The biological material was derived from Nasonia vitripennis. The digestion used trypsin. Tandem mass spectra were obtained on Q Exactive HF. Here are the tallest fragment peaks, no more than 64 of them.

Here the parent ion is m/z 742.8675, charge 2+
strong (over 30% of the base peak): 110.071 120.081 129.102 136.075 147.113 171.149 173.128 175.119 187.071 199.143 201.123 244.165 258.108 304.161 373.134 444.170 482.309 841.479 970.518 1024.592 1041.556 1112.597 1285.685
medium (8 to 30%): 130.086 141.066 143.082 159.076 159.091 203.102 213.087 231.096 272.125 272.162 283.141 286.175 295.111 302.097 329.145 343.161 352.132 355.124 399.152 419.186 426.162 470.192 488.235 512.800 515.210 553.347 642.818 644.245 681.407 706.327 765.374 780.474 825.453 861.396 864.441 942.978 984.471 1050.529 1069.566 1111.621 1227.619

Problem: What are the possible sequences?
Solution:
* ADADAAEVPLIDER	almost certain, 99%

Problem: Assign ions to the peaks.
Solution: y1 at 175.119 | y2 at 304.161 | y3 at 419.186 | y7 at 841.479 | y8 at 970.518 | y9 at 1041.556 | y10 at 1112.597 | y11 at 1227.619 | b2 at 187.071 | b3 at 258.108 | b4 at 373.134 | b5 at 444.170 | b6 at 515.210 | b7 at 644.245 | b4-H2O at 355.124 | b5-H2O at 426.162 | a2 at 159.076 | internal AAE at 272.125 | internal DAD at 302.097 | internal ADAA at 329.145